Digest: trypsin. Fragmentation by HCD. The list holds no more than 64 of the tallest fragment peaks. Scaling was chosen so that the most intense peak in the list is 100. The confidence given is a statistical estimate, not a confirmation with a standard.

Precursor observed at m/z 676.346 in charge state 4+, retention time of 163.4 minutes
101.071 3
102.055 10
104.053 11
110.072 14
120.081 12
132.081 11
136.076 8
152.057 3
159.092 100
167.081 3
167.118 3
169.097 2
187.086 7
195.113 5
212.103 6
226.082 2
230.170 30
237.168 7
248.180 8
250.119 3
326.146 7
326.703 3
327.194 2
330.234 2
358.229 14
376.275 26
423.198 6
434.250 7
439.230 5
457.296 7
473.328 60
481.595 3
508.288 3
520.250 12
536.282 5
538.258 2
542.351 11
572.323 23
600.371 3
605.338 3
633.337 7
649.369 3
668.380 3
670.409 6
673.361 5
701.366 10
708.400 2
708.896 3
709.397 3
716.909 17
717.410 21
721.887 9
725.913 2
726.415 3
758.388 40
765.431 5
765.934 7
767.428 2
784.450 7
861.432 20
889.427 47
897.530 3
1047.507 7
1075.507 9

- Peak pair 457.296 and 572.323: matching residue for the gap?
  Here the gap is 115.027, a match for aspartate (D) with its residue mass of 115.027.

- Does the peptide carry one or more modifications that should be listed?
  Yes, as follows: a TMT 6/10/11-plex tag on the N-terminus, phosphorylation on S17 and a TMT 6/10/11-plex tag on K19.

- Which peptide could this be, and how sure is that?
  (tmt)-QVDEGMWPPPNNLLNQS(ph)PK(tmt) - 0.99

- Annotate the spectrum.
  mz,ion
101.07,imm(Q)
102.06,imm(E)
104.05,imm(M)
159.09,imm(W)
167.12,internal PP-CO
195.11,internal PP
212.10,internal PN
230.17,cleaved tag
237.17,y2++
326.15,internal PNN
330.23,a1
358.23,b1
376.28,y1
423.20,internal PPNN
439.23,internal PNNL
457.30,b2
473.33,y2
520.25,internal PPPNN
536.28,internal PPNNL
542.35,y3-H3PO4
572.32,b3
633.34,internal PPPNNL
649.37,internal PPNNLL
668.38,y10-H3PO4++
670.41,y4-H3PO4
701.37,b4
716.91,y11-H3PO4++
717.41,y11-H3PO4++ iso1
758.39,b5
765.43,y12-H3PO4++
765.93,y12-H3PO4++ iso1
784.45,y5-H3PO4
861.43,a6
889.43,b6
897.53,y6-H3PO4
1047.51,a7
1075.51,b7